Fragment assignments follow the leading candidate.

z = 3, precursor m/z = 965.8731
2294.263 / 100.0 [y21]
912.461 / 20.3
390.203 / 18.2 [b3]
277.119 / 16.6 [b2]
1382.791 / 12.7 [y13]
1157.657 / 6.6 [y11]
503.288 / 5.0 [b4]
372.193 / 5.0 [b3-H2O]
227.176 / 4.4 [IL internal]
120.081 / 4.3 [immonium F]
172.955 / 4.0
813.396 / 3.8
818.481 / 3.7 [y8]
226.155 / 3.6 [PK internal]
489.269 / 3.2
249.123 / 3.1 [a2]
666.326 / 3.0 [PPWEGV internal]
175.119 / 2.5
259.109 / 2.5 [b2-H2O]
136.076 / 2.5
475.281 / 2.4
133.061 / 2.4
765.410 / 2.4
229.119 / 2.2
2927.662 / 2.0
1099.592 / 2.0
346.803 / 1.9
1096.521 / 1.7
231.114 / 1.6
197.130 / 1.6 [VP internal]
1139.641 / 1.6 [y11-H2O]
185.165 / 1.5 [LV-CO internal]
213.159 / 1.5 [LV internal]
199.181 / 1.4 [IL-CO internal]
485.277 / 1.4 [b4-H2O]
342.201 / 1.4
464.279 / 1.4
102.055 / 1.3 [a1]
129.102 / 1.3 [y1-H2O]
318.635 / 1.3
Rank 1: EFILVPPWEGVFVPKPELPAAAFTLK
ID confidence: probable
Also possible: -
Calculated mass: 2894.5986 Da | Intensity explained: 77% | Bond coverage: 7 of 25 | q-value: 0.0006

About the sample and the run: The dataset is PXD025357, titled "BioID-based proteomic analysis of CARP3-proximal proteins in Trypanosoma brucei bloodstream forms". Sample source (organism): Trypanosoma brucei. Conditions of this sample: material: cells; time: bloodstream form. The proteins were cleaved with trypsin. Acquisition instrument: Q Exactive. Fragment peaks have been charge-reduced to 1+ wherever their charge could be determined.